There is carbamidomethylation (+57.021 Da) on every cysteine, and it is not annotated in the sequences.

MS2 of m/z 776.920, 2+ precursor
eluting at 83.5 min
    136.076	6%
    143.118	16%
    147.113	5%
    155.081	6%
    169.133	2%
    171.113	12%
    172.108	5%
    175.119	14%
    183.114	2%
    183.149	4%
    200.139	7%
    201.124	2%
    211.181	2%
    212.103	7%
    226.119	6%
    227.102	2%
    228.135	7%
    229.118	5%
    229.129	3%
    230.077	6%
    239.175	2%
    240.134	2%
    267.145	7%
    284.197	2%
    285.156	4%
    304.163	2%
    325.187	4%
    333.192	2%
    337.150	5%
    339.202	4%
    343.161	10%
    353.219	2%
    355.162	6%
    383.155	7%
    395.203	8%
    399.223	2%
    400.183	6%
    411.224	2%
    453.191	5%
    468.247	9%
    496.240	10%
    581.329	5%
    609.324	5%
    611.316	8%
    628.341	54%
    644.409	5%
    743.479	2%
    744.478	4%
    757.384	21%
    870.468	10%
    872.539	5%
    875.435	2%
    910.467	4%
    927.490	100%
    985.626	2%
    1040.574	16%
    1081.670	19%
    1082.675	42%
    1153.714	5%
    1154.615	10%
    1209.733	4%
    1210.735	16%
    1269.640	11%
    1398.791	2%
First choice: GILDNIGIEPQVER
Conf.: 0.99
Formula: C67H113N19O23 | Share of listed intensity explained: 66% | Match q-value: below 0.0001 | From protein: Protease 4 isogeny (KK1_035896, A0A151RJH4) | Protein positions: 241-254 | Species: Cajanus cajan | Precursor neutral mass: 1551.825 Da | Order taken from the database: G1-I2, P10-V12
Identified fragments: 175.119 y1 | 304.163 y2 | 628.341 y5 | 757.384 y6 | 870.468 y7 | 927.490 y8 | 1040.574 y9 | 1154.615 y10 | 1269.640 y11 | 171.113 b2 | 284.197 b3 | 399.223 b4 | 611.316 y5-NH3 | 910.467 y8-NH3 | 496.240 b5-NH3 | 609.324 b6-NH3 | 143.118 a2 | 200.139 int. NI-CO | 201.124 int. LD-CO | 226.119 int. PQ | 227.102 int. EP | 228.135 int. NI | 229.118 int. LD | 230.077 int. DN | 285.156 int. NIG | 325.187 int. PQV | 337.150 int. EPQ-H2O | 343.161 int. LDN | 355.162 int. EPQ | 400.183 int. DNIG | 468.247 int. IEPQ

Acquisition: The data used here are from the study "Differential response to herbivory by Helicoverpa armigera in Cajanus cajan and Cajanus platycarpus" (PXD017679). This one is from Cajanus cajan. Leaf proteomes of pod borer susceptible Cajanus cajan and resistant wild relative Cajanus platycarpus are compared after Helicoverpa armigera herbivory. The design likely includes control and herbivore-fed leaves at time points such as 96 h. Experimental condition: material: leaf. Protease used: trypsin. MS instrument: Q Exactive HF.